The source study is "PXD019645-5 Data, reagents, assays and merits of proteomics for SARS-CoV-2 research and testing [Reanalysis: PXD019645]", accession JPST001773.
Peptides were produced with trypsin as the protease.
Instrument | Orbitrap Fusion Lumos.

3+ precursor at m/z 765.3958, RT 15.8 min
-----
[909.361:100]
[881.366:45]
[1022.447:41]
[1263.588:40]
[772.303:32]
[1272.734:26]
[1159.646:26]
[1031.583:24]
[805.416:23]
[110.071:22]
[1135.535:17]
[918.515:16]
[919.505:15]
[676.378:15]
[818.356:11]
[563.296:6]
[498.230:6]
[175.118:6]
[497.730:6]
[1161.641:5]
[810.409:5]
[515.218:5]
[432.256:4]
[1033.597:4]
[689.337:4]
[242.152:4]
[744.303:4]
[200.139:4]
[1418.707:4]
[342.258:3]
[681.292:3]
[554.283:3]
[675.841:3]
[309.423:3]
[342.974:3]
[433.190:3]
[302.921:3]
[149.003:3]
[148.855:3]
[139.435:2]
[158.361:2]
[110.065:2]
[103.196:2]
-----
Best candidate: DRNEPC[Carbamidomethyl]HIIQILEIMSAVR
Confidence in the match: 99%
Calculated mass: 2293.1671 Da
Intensity explained: 81%
Cleavages seen: 12 of 18
Order not shown by the fragments: D1-E4, P5-C6, S16-V18
Matched peaks:
-----
[909.361:100] (b7)
[881.366:45] (a7)
[1022.447:41] (b8)
[1263.588:40] (b10)
[772.303:32] (b6)
[1272.734:26] (y11)
[1159.646:26] (y10)
[1031.583:24] (y9)
[805.416:23] (y7)
[110.071:22] (immonium H)
[1135.535:17] (b9)
[918.515:16] (y8)
[919.505:15] (?)
[676.378:15] (y6)
[818.356:11] (?)
[563.296:6] (y5)
[498.230:6] (?)
[175.118:6] (y1)
[497.730:6] (?)
[1161.641:5] (?)
[810.409:5] (?)
[515.218:5] (b4)
[432.256:4] (y4)
[1033.597:4] (?)
[689.337:4] (?)
[242.152:4] (?)
[744.303:4] (a6)
[200.139:4] (?)
[1418.707:4] (?)
[342.258:3] (?)
[681.292:3] (?)
[554.283:3] (?)
[675.841:3] (?)
[309.423:3] (?)
[342.974:3] (?)
[433.190:3] (?)
[302.921:3] (?)
[149.003:3] (?)
[148.855:3] (?)
[139.435:2] (?)
[158.361:2] (?)
[110.065:2] (?)
[103.196:2] (?)
-----